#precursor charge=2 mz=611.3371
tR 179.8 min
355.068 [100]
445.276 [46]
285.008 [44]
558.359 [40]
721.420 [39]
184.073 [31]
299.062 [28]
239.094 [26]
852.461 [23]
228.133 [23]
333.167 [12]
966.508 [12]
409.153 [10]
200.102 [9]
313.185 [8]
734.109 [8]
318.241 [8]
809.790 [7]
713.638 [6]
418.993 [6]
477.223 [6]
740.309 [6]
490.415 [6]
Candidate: AALNMYIAQVK
Posterior probability: 99%
Mods: none
Theoretical neutral mass: 1220.6587 Da
Matched intensity: 35%
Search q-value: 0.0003
Identified fragments: internal-IAQ at 313.185, internal-NMY at 409.153, y4 at 445.276, y5 at 558.359, y6 at 721.420, y7 at 852.461, y8 at 966.508

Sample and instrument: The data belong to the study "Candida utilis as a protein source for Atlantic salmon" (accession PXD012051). The material is from Salmo salar. Experimental condition: material: blood plasma. For digestion, trypsin was used. The peptides were measured on Q Exactive.